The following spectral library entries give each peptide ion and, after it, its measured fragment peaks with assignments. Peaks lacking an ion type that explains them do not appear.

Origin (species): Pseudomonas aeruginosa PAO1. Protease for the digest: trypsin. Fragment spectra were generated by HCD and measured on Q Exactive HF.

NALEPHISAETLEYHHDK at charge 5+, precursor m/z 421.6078
1. 110.07,52 = immonium H
2. 129.10,57 = y1-H2O
3. 130.09,36 = y1-NH3
4. 136.08,37 = immonium Y
5. 147.11,49 = y1
6. 158.09,100 = a2
7. 186.09,71 = b2
8. 187.14,66 = internal TL-CO
9. 215.14,67 = internal TL
10. 235.12,33 = internal PH
11. 243.13,34 = internal LE
12. 262.14,19 = y2
13. 299.17,18 = b3
14. 314.49,17 = y7+++
15. 350.16,34 = y5++
16. 381.19,18 = y3-H2O
17. 399.20,51 = y3
18. 405.68,99 = y6-H2O++
19. 414.68,75 = y6++
20. 458.24,17 = b9-H2O++
21. 471.23,81 = y7++
22. 521.75,74 = y8++
23. 536.26,34 = y4
24. 559.61,22 = y14+++
25. 559.94,25 = y14+++ isotope
26. 577.27,28 = y9-H2O++
27. 635.31,18 = internal PHISAE
28. 656.30,19 = y11-H2O++
29. 699.32,48 = y5
30. 828.36,52 = y6
Estimated confidence: 0.99

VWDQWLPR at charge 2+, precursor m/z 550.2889
1. 159.09,12 = immonium W
2. 175.12,16 = y1
3. 258.16,28 = a2
4. 272.17,28 = y2
5. 286.15,21 = b2
6. 385.26,11 = y3
7. 401.18,6 = b3
8. 430.17,6 = internal WDQ
9. 492.24,6 = y7-NH3++
10. 571.33,18 = y4
11. 682.37,3 = y5-NH3
12. 699.39,27 = y5
13. 797.39,4 = y6-NH3
14. 814.42,100 = y6
15. 1000.50,19 = y7
Estimated confidence: 0.99